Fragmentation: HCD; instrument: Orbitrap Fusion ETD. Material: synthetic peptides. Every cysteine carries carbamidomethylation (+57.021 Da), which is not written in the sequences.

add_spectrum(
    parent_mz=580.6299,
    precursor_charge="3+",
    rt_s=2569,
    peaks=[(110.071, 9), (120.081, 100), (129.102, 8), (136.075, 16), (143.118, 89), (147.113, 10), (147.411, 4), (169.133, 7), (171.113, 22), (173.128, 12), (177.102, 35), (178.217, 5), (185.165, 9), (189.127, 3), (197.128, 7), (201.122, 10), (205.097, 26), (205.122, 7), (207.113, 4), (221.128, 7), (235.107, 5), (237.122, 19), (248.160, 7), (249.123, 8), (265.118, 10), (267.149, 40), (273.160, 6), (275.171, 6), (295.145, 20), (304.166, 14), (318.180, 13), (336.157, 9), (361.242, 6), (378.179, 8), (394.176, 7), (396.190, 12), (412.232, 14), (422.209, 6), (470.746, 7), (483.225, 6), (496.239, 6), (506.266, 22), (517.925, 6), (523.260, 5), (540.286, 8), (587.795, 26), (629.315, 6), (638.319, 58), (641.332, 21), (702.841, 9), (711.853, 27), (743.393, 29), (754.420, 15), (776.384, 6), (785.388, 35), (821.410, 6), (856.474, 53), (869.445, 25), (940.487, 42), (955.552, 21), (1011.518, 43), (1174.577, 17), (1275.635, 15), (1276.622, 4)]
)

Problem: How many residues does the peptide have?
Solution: 15 amino acid residues.

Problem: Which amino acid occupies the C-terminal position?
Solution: Lysine, K.

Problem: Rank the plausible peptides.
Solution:
  GIFFTYAADLTQHQK (secure, 99%)

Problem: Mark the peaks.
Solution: y1 = 147.113; y2 = 275.171; y3 = 412.232; y4 = 540.286; y5 = 641.332; y6 = 754.420; y7 = 869.445; y8 = 940.487; y8(2+) = 470.746; y9 = 1011.518; y9(2+) = 506.266; y10 = 1174.577; y10(2+) = 587.795; y11 = 1275.635; y11(2+) = 638.319; y12(2+) = 711.853; y13(2+) = 785.388; b2 = 171.113; b3 = 318.180; y1-H2O = 129.102; y4-NH3 = 523.260; y11-H2O(2+) = 629.315; y12-H2O(2+) = 702.841; y13-H2O(2+) = 776.384; a2 = 143.118; internal YA-CO = 207.113; internal FT-CO = 221.128; internal YA = 235.107; internal TY-CO = 237.122; internal FT = 249.123; internal TY = 265.118; internal FF-CO = 267.149; internal FF = 295.145; internal TYA = 336.157; internal FFT-H2O = 378.179; internal FFT = 396.190; internal FTYA = 483.225; imm H = 110.071; imm F = 120.081; imm Y = 136.075; y11 13C = 1276.622

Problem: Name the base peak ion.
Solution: At m/z 120.081: imm F, corresponding to the immonium ion of phenylalanine.

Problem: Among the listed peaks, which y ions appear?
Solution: y1, y2, y3, y4, y5, y6, y7, y8, y9, y10, y11, y12 and y13.